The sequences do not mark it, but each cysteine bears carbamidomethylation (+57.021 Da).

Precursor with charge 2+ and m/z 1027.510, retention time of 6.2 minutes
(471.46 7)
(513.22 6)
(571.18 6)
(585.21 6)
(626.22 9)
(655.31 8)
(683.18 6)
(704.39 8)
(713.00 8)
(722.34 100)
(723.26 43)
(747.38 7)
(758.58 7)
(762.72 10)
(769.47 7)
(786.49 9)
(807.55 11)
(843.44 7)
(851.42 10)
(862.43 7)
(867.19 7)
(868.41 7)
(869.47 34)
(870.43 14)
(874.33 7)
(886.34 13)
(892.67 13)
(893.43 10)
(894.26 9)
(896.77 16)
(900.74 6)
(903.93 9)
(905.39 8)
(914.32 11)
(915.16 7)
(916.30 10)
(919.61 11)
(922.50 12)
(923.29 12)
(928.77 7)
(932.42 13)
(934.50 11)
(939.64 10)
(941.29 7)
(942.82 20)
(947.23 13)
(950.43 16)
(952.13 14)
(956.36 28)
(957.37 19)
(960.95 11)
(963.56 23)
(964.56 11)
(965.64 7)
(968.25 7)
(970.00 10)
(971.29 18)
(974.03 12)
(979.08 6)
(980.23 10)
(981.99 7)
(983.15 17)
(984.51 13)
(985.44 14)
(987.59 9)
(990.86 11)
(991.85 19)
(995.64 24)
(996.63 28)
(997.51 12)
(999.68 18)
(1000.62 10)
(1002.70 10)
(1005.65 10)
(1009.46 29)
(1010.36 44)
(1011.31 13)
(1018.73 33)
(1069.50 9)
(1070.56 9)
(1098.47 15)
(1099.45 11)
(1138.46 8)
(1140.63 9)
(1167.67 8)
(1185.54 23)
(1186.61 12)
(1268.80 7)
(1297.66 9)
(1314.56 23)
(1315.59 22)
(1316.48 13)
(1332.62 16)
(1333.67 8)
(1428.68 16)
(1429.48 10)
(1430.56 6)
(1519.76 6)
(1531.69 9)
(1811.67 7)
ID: AVLNDIDEDLSFPSYISR, firm
Modified residues: none
Chemical formula: C91H140N22O32
Calculated mass: 2053.0004 Da
Matched intensity: 34%
Backbone bonds with an ion: 7 of 17
Order taken from the database: A1-D5, D7-E8, P13-R18
Matched peaks:
513.22,b(5)
626.22,b(6)
704.39,y(6)-H2O
722.34,y(6)
723.26,y(6)+i
851.42,y(7)-H2O
869.47,y(7)
870.43,b(8)
956.36,y(8)
957.37,y(8)+i
985.44,b(9)
1018.73,precursor-H2O^2
1069.50,y(9)
1070.56,a(10)
1098.47,b(10)
1099.45,b(10)+i
1185.54,b(11)
1186.61,b(11)+i
1314.56,b(12)-H2O
1332.62,b(12)
1333.67,b(12)+i
1428.68,y(12)

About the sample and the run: The sample: run type: standard; material: synthetic tryptic peptide pool. Which instrument and fragmentation? Orbitrap Fusion ETD and CID. Fragments were measured at unit resolution, so match them within 0.5 m/z. No biological sample was used; the peptides were synthesised.